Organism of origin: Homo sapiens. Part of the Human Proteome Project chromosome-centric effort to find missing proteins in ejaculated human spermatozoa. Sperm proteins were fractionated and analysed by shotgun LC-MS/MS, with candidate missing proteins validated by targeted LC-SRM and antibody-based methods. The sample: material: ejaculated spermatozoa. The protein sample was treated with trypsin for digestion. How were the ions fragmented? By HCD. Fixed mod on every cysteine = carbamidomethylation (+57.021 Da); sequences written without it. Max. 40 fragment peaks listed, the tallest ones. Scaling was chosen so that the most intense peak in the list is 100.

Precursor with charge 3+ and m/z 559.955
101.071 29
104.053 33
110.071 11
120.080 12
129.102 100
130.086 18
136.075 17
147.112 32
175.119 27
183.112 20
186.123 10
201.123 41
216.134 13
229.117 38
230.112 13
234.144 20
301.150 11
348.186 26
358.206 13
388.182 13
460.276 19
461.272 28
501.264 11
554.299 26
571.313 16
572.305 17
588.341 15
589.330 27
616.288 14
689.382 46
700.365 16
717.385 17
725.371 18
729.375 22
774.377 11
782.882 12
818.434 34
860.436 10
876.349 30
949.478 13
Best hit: LDSGKDIMTQQLNSK, 0.99
PTMs: none
Formula: C69H120N20O26S
Calculated monoisotopic mass: 1676.8403 Da
Bond coverage: 12 of 14
Protein match: Centrosomal protein of 135 kDa (CEP135, Q66GS9)
Location: 984-998
Organism: Homo sapiens
Order taken from the database: S3-K5
Fragment matches:
101.071 29 Imm-Q
104.053 33 Imm-M
110.071 11 none
120.080 12 none
129.102 100 y1-H2O+
130.086 18 y1-NH3+
136.075 17 none
147.112 32 y1+
175.119 27 none
183.112 20 none
186.123 10 int GK
201.123 41 a2+
216.134 13 y2-H2O+
229.117 38 b2+
230.112 13 int TQ
234.144 20 y2+
301.150 11 int GKD
348.186 26 y3+
358.206 13 none
388.182 13 int DSGK
460.276 19 none
461.272 28 y4+
501.264 11 b5+
554.299 26 none
571.313 16 y5-H2O+
572.305 17 y5-NH3+
588.341 15 none
589.330 27 y5+
616.288 14 b6+
689.382 46 none
700.365 16 y6-NH3+
717.385 17 y6+
725.371 18 y13++
729.375 22 b7+
774.377 11 y14-NH3++
782.882 12 y14++
818.434 34 y7+
860.436 10 none
876.349 30 none
949.478 13 y8+
Looks chimeric with: KSAACQDDLTQALEK, charge 3, m/z 559.94; its peaks: b4+ 358.206, y4+ 460.276, y6+ 689.382, b8+ 876.349